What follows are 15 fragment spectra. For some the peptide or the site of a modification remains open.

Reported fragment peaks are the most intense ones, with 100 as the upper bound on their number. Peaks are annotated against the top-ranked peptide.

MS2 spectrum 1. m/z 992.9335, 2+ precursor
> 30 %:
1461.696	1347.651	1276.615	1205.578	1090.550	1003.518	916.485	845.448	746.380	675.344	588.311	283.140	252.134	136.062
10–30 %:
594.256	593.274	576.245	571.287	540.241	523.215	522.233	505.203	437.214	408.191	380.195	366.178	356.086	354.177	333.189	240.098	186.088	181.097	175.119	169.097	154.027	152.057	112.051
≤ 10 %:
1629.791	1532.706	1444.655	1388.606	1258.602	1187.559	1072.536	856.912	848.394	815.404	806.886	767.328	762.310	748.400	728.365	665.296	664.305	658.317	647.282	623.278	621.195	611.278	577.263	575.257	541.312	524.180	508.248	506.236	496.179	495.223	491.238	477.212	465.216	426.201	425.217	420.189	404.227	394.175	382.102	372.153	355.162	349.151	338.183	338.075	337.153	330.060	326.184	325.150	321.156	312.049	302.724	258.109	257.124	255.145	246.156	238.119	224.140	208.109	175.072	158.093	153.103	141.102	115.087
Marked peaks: 175.12: y1, 246.16: y2, 333.19: y3, 404.23: y4, 588.31: y6, 675.34: y7, 746.38: y8, 845.45: y9, 916.49: y10, 1003.52: y11, 1090.55: y12, 1205.58: y13, 1276.62: y14, 1347.65: y15, 1461.70: y16, 1629.79: y18, 815.40: y18++, 175.07: b2, 356.09: b3, 524.18: b5, 158.09: y1-NH3, 571.29: y6-NH3, 658.32: y7-NH3, 728.37: y8-H2O, 1072.54: y12-H2O, 1187.56: y13-H2O, 1258.60: y14-H2O, 806.89: y18-NH3++, 856.91: y19-H3PO4++, 258.11: b3-H3PO4, 338.08: b3-H2O, 355.16: b4-H3PO4, 426.20: b5-H3PO4, 540.24: b6-H3PO4, 621.20: b6-NH3, 611.28: b7-H3PO4, 496.18: a5, 141.10: int. PA-CO, 169.10: int. PA, 186.09: int. AN, 257.12: int. ANA, 283.14: int. PAN, 354.18: int. PANA, 372.15: int. NAAD, 425.22: int. PANAA
Best match: SST[+79.9663]PANAADSSAVASPSASAR
Confidence: highly likely, 95%

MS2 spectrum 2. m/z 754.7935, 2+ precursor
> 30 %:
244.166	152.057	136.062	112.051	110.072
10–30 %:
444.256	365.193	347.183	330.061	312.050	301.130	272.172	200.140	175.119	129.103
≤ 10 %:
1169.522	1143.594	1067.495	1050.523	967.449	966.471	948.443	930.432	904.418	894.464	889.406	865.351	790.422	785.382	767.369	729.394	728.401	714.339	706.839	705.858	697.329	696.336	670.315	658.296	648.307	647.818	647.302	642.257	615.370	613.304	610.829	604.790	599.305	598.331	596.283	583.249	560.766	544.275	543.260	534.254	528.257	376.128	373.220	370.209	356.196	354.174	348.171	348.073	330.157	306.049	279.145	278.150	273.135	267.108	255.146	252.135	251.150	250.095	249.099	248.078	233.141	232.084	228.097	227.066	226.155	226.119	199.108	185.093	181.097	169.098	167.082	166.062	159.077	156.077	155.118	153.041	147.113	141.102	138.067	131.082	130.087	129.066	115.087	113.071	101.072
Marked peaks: 147.11: y1, 244.17: y2, 642.26: y6, 365.19: b3, 528.26: b4, 129.10: y1-H2O, 130.09: y1-NH3, 226.16: y2-H2O, 370.21: y4-H3PO4, 544.28: y6-H3PO4, 347.18: b3-H2O, 348.17: b3-NH3, 200.14: a2, 110.07: imm. H
Best match: NIHYAT[+79.9663]SSSGS[+79.9663]PK
Confidence: about even, 45%
Close rivals: NIHYATS[+79.9663]SSGS[+79.9663]PK (less likely, 30%); NIHY[+79.9663]ATSSSGS[+79.9663]PK (less likely, 5%)

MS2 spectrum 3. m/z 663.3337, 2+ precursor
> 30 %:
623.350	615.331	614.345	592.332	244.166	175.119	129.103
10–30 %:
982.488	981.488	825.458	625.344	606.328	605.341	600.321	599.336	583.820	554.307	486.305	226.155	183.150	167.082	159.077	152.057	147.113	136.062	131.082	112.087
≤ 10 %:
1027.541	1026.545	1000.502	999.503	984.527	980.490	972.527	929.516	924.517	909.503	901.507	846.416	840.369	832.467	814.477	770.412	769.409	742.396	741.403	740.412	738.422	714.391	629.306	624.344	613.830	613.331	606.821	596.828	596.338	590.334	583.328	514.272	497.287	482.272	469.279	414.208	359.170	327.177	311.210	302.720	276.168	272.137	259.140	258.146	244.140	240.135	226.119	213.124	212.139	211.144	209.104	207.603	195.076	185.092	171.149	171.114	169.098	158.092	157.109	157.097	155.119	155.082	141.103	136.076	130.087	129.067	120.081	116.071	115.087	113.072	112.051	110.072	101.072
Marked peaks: 175.12: y1, 276.17: y2, 486.31: y4, 814.48: y7, 901.51: y8, 244.14: b2, 840.37: b7, 157.11: y1-H2O, 158.09: y1-NH3, 259.14: y2-NH3, 469.28: y4-NH3, 327.18: b3-H3PO4, 414.21: b4-H3PO4, 629.31: b6-H3PO4, 742.40: b7-H3PO4, 614.35: precursor-H3PO4++, 101.07: imm. Q, 112.09: imm. R-NH3
Best match: RST[+79.9663]SSQLPITR
Confidence: highly likely, 85%
Close rivals: RSTS[+79.9663]SQLPITR (less likely, 10%); RS[+79.9663]TSSQLPITR (less likely, 5%)

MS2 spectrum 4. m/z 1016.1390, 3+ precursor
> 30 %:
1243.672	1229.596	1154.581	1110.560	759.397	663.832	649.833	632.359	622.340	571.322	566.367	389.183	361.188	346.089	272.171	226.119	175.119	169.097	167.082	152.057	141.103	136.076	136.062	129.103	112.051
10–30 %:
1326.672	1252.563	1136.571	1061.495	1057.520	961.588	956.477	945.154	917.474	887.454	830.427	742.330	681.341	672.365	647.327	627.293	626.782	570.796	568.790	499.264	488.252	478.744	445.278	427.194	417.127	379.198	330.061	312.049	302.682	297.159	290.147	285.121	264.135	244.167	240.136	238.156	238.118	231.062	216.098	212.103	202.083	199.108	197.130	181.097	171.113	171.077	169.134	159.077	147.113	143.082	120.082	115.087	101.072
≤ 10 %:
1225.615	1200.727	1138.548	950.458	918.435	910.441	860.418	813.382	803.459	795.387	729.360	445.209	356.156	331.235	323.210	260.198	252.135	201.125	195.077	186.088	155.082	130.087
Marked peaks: 147.11: y1, 260.20: y2, 331.24: y3, 445.28: y4, 803.46: y8, 1243.67: y13, 622.34: y13++, 860.42: y17++, 159.08: b2, 499.26: b5, 1061.50: b10, 129.10: y1-H2O, 130.09: y1-NH3, 238.12: b3-H2O, 290.15: b6-NH3++, 1229.60: b12-H3PO4, 663.83: b13-H3PO4++, 101.07: imm. Q, 136.08: imm. Y
Best match: ASPSRPNSTYVS[+79.9663]PPTT[+79.9663]PGTGQSSAINALK
Confidence: about even, 60%
Close rivals: ASPSRPNSTYVS[+79.9663]PPT[+79.9663]TPGTGQSSAINALK (less likely, 20%)

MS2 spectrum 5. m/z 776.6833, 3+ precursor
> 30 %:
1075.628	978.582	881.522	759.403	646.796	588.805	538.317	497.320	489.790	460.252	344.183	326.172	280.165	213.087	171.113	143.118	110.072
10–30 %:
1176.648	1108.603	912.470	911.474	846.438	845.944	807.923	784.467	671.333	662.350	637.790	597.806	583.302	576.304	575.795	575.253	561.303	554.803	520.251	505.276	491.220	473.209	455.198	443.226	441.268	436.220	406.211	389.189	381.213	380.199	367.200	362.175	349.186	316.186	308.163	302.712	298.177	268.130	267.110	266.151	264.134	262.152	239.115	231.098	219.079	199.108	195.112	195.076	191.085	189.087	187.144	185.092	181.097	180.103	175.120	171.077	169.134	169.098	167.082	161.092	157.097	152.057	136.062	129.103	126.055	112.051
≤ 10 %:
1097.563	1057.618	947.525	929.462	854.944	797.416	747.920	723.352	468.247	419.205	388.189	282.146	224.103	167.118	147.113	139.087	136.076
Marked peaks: 175.12: y1, 460.25: y4, 561.30: y5, 662.35: y6, 759.40: y7, 380.20: y7++, 846.44: y8, 646.80: y12++, 189.09: b2, 443.23: y4-NH3, 929.46: y9-H3PO4, 1097.56: y11-H3PO4, 597.81: y12-H3PO4++, 637.79: y12-H2O++, 171.08: b2-H2O, 161.09: a2
Best match: TSSGMSPTVTSPPAT[+79.9663]SPTTPSTR
Confidence: more likely than not, 70%
Close rivals: TSSGMSPTVTSPPATS[+79.9663]PTTPSTR (less likely, 10%)

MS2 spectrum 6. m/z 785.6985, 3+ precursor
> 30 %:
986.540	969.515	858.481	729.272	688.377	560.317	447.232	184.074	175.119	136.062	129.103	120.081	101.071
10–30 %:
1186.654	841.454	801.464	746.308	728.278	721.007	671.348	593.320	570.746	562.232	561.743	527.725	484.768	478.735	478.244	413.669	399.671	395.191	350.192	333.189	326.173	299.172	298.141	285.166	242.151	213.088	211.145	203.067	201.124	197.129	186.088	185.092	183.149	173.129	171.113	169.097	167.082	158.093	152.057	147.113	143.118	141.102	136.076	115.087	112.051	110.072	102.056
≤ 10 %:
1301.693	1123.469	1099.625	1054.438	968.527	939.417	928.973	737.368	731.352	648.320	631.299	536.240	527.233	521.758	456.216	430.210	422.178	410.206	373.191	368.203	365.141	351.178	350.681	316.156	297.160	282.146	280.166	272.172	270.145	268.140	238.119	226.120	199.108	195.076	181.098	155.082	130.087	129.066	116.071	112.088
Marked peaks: 175.12: y1, 333.19: y3, 447.23: y4, 560.32: y5, 688.38: y6, 801.46: y7, 858.48: y8, 986.54: y9, 1099.63: y10, 1186.65: y11, 1301.69: y12, 285.17: b2, 158.09: y1-NH3, 430.21: y4-NH3, 671.35: y6-NH3, 841.45: y8-NH3, 968.53: y9-H2O, 969.52: y9-NH3, 484.77: y9-H2O++, 268.14: b2-NH3, 368.20: b3-H3PO4, 746.31: b7-H3PO4, 422.18: b8-H3PO4++, 536.24: b10-H3PO4++, 101.07: a1, 299.17: int. IQG, 326.17: int. PLD, 112.09: imm. R-NH3
Best match: QRT[+79.9663]GPGS[+79.9663]PLDSIQGLQLNGTR
Confidence: almost certain, 99%

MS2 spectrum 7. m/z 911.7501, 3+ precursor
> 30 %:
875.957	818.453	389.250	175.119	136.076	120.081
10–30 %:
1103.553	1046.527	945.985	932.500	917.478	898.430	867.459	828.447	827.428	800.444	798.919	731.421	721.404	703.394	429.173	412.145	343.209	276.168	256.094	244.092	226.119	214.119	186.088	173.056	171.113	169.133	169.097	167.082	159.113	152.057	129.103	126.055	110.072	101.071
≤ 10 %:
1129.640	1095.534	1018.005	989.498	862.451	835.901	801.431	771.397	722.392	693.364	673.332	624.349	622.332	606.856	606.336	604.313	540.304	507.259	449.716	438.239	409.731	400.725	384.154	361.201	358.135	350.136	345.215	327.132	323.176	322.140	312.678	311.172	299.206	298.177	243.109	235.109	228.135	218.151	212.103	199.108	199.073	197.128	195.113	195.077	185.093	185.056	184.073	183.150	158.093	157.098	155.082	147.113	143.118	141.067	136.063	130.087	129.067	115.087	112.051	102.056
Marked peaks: 175.12: y1, 276.17: y2, 389.25: y3, 828.45: y8, 622.33: y12++, 693.36: y14++, 798.92: y17++, 827.43: y18++, 875.96: y19++, 173.06: b2, 244.09: b3, 358.14: b4, 429.17: b5, 158.09: y1-NH3, 917.48: y20-H2O++, 945.99: y21-H2O++, 989.50: y22-H3PO4++, 1018.01: y23-H3PO4++, 1046.53: y24-H3PO4++, 1103.55: y25-H3PO4++, 412.15: b5-NH3, 186.09: int. GGA, 212.10: int. GPG, 228.14: int. GIG, 243.11: int. GAN
Best match: DGANANGGS[+79.9663]GTPGPGGAAGMARPGIGDLTR with an M+1 precursor
Confidence: highly likely, 90%

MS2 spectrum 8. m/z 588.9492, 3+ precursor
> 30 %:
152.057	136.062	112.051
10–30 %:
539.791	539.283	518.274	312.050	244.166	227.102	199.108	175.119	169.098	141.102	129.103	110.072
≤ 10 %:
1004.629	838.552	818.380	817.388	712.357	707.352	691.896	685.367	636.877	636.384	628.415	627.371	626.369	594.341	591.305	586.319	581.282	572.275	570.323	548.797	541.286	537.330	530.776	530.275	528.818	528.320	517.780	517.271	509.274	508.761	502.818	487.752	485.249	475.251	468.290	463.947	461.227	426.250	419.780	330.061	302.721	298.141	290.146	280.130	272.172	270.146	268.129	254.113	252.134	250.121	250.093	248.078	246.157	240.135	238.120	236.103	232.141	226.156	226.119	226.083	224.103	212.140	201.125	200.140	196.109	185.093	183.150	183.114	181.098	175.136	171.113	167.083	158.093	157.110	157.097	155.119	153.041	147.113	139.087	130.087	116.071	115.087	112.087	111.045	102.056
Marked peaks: 147.11: y1, 244.17: y2, 628.42: y5, 838.55: y7, 419.78: y7++, 169.10: b2, 298.14: b3, 129.10: y1-H2O, 130.09: y1-NH3, 226.16: y2-H2O, 1004.63: y9-H3PO4, 502.82: y9-H3PO4++, 586.32: y10-H3PO4++, 685.37: y12-H3PO4++, 280.13: b3-H2O, 712.36: b13-H3PO4++, 141.10: a2, 270.15: a3, 102.06: imm. E
Best match: APEPTS[+79.9663]PS[+79.9663]PIKQKPK
Confidence: highly likely, 90%

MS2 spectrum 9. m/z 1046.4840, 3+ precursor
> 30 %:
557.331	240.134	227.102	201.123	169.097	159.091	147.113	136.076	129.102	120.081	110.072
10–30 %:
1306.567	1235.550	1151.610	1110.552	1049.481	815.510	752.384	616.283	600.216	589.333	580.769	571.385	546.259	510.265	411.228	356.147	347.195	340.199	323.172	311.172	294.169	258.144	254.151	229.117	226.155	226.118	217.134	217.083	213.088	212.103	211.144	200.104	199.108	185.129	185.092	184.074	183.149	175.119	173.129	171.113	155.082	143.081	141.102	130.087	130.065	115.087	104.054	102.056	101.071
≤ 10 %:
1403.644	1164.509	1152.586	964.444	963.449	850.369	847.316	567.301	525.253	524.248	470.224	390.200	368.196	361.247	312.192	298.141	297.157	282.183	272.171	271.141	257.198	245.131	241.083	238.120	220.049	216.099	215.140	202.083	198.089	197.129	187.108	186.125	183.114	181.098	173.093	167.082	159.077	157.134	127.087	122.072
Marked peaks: 147.11: y1, 390.20: y3, 589.33: y5, 1049.48: y9, 1164.51: y10, 1235.55: y11, 294.17: b2, 850.37: b6, 963.45: b7, 546.26: b8++, 1403.64: b12, 129.10: y1-H2O, 130.09: y1-NH3, 510.27: b4-H3PO4, 752.38: b6-H3PO4, 580.77: b9-H2O++, 1151.61: b10-H3PO4, 616.28: b10-H2O++, 101.07: imm. Q, 102.06: imm. E, 110.07: imm. H, 120.08: imm. F, 964.44: b7 isotope
Best match: RHS[+79.9663]FLELQSAPGVSELAADSEEDAKQDK
Confidence: almost certain, 99%

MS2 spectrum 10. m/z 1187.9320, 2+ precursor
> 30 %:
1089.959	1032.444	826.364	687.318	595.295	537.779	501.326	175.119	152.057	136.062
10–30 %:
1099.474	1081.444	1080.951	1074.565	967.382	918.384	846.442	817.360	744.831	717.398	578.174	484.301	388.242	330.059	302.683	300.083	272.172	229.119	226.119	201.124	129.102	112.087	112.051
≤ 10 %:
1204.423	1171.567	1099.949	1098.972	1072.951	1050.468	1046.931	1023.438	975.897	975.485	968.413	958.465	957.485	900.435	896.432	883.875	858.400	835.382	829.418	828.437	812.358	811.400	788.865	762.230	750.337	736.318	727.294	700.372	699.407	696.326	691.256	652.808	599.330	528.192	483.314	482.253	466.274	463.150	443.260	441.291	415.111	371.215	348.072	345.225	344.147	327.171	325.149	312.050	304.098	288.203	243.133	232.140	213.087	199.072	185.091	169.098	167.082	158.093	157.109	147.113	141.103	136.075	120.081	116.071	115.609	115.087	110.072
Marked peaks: 175.12: y1, 388.24: y3, 501.33: y4, 717.40: y6, 846.44: y7, 975.49: y8, 1074.57: y9, 537.78: y9++, 595.30: y10++, 652.81: y11++, 229.12: b2, 344.15: b3, 157.11: y1-H2O, 158.09: y1-NH3, 371.22: y3-NH3, 483.31: y4-H2O, 484.30: y4-NH3, 599.33: y5-NH3, 700.37: y6-NH3, 828.44: y7-H2O, 829.42: y7-NH3, 957.49: y8-H2O, 958.47: y8-NH3, 1171.57: y10-H2O, 687.32: y12-H3PO4++, 727.29: y12-H2O++, 744.83: y13-H3PO4++, 826.36: y14-H3PO4++, 883.88: y15-H3PO4++, 967.38: y16-H3PO4++, 1081.44: y18-H3PO4++, 528.19: b5-H3PO4, 691.26: b6-H3PO4, 201.12: a2, 112.09: imm. R-NH3, 136.08: imm. Y
Best match: DLDS[+79.9663]DYDS[+79.9663]DDVEETDIGRR
Confidence: almost certain, 99%

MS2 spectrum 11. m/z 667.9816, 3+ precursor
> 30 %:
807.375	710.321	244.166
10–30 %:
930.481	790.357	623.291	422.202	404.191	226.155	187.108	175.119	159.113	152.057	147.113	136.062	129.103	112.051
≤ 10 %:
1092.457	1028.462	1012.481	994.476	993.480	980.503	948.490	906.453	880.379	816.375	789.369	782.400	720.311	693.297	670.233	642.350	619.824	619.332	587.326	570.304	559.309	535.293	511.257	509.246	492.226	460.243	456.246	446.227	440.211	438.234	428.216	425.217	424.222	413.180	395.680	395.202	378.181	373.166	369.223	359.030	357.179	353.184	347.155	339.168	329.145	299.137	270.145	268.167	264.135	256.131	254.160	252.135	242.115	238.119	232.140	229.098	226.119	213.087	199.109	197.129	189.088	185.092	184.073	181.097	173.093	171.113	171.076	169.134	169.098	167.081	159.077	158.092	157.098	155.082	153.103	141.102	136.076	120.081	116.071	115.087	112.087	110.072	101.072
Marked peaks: 175.12: y1, 232.14: y2, 395.20: y3, 509.25: y4, 623.29: y5, 710.32: y6, 807.38: y7, 404.19: y7++, 906.45: y8, 993.48: y9, 187.11: b2, 446.23: b5, 559.31: b6, 158.09: y1-NH3, 378.18: y3-NH3, 492.23: y4-NH3, 693.30: y6-NH3, 347.16: y6-NH3++, 789.37: y7-H2O, 790.36: y7-NH3, 395.68: y7-NH3++, 169.10: b2-H2O, 256.13: b3-H2O, 357.18: b4-H2O, 428.22: b5-H2O, 642.35: b7-H3PO4, 159.11: a2, 252.14: int. PTA-H2O, 270.15: int. PTA, 299.14: int. PSN, 413.18: int. PSNN, 456.25: int. PTASV, 112.09: imm. R-NH3, 136.08: imm. Y
Best match: VSSTALT[+79.9663]PTASVPSNNYGR
Confidence: highly likely, 90%
Close rivals: VSSTALTPT[+79.9663]ASVPSNNYGR (less likely, 10%)

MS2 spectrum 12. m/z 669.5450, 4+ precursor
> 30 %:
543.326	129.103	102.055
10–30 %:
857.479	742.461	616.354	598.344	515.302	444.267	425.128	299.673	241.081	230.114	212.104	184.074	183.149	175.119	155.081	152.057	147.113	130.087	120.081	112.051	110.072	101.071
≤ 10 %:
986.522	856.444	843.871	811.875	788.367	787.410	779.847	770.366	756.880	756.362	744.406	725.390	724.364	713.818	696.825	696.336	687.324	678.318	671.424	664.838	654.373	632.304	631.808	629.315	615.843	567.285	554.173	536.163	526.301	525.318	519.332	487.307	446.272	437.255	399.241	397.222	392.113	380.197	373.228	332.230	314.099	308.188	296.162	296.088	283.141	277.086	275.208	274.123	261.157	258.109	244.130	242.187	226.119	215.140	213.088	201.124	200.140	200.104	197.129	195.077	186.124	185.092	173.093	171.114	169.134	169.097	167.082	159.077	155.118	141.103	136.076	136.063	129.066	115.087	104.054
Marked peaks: 147.11: y1, 275.21: y2, 332.23: y3, 446.27: y4, 543.33: y5, 671.42: y6, 742.46: y7, 857.48: y8, 986.52: y9, 567.29: y10++, 631.81: y11++, 696.34: y12++, 242.19: b2, 373.23: b3, 444.27: b4, 515.30: b5, 616.35: b6, 744.41: b7, 129.10: y1-H2O, 130.09: y1-NH3, 526.30: y5-NH3, 687.32: y12-H2O++, 598.34: b6-H2O, 299.67: b6-H2O++, 487.31: a5, 226.12: int. AAT-H2O, 244.13: int. AAT, 274.12: int. MAA, 392.11: int. M[+15.9949]ED, 397.22: int. KPNG, 101.07: imm. Q, 102.06: imm. E, 104.05: imm. M, 632.30: y11++ isotope
Best match: KLMAATQEES[+79.9663]DEEM[+15.9949]EDAKPNGKK
Confidence: highly likely, 95%
Close rivals: KLMAAT[+79.9663]QEESDEEM[+15.9949]EDAKPNGKK (less likely, 5%)

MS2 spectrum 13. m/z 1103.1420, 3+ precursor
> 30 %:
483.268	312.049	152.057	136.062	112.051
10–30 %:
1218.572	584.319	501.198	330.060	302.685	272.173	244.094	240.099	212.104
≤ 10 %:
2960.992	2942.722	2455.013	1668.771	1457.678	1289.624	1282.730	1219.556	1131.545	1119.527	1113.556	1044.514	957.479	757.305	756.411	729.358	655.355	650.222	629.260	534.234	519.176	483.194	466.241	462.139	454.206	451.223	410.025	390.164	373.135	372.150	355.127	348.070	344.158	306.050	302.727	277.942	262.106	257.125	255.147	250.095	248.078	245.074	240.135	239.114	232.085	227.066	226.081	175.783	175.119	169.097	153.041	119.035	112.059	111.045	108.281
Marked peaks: 175.12: y1, 272.17: y2, 483.27: y4, 584.32: y5, 655.36: y6, 756.41: y7, 957.48: y9, 1044.51: y10, 1131.55: y11, 1218.57: y12, 1289.62: y13, 1457.68: y15, 729.36: y15++, 1668.77: y17, 245.07: b2, 373.14: b3, 501.20: b4, 629.26: b5, 757.31: b6, 255.15: y2-NH3, 466.24: y4-NH3, 1119.53: y24-H3PO4++, 227.07: b2-H2O, 355.13: b3-H2O, 240.14: int. PAA, 244.09: int. SSS-H2O, 262.11: int. SSS, 344.16: int. QQS, 372.15: int. DQQ, 390.16: int. SSNT
Best match: [+42.0106]-SDQQQQSQPGSGTST[+79.9663]PNPAASSSSNTATPNPR
Confidence: about even, 55%
Close rivals: [+42.0106]-SDQQQQSQPGSGTS[+79.9663]TPNPAASSSSNTATPNPR (less likely, 25%); [+42.0106]-SDQQQQSQPGS[+79.9663]GTSTPNPAASSSSNTATPNPR (less likely, 10%); [+42.0106]-SDQQQQSQPGSGT[+79.9663]STPNPAASSSSNTATPNPR (less likely, 5%)

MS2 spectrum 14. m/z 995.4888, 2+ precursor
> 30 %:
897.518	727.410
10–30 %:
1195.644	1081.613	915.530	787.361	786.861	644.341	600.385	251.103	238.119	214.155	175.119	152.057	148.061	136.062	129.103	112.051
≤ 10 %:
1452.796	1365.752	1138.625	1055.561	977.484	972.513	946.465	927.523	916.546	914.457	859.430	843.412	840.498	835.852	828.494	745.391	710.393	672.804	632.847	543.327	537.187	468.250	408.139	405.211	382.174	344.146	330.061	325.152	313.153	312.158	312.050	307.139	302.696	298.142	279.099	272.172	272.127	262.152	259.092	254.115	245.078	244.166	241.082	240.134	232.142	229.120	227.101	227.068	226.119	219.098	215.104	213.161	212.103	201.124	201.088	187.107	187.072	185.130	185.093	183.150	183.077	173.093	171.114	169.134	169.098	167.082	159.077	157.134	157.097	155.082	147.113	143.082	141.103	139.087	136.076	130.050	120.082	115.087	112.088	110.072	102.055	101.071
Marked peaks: 175.12: y1, 262.15: y2, 543.33: y5, 727.41: y7, 840.50: y8, 927.52: y9, 1081.61: y11, 1138.63: y12, 1195.64: y13, 1365.75: y15, 1452.80: y16, 710.39: y7-NH3, 185.09: b2-H3PO4, 272.13: b3-H3PO4, 112.09: imm. R-NH3
Best match: TT[+79.9663]SPASGLGGPGSIPSPAISR
Confidence: about even, 50%
Close rivals: T[+79.9663]TSPASGLGGPGSIPSPAISR (less likely, 25%); TTS[+79.9663]PASGLGGPGSIPSPAISR (less likely, 15%); TTSPAS[+79.9663]GLGGPGSIPSPAISR (less likely, 5%)

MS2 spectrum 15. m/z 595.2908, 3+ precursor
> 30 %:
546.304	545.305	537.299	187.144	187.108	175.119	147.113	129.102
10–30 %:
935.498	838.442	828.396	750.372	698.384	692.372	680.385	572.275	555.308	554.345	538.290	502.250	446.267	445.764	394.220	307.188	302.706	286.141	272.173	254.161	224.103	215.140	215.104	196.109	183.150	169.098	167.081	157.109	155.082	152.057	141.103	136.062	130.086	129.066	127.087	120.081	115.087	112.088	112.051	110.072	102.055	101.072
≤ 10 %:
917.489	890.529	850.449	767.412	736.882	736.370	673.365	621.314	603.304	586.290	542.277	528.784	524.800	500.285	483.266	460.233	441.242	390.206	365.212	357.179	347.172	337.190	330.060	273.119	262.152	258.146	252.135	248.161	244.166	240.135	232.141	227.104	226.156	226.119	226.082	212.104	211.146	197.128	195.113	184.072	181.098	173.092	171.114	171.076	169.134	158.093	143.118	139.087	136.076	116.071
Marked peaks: 147.11: y1, 248.16: y2, 673.37: y13++, 215.14: b2, 129.10: y1-H2O, 130.09: y1-NH3, 116.07: y2-NH3++, 173.09: y3-NH3++, 736.37: y15-H3PO4++, 197.13: b2-H2O, 187.14: a2, 112.09: imm. R-NH3
Best match: TLS[+79.9663]GPSGLSRPTSTNTK
Confidence: about even, 55%
Close rivals: TLSGPSGLSRPTS[+79.9663]TNTK (less likely, 10%); TLSGPSGLSRPTST[+79.9663]NTK (less likely, 10%); TLSGPSGLSRPT[+79.9663]STNTK (less likely, 5%)

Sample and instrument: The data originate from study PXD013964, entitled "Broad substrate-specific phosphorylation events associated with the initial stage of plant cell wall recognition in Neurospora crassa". The origin of the sample is Neurospora crassa. The proteins underwent trypsin digestion. Instrument of acquisition: Q Exactive.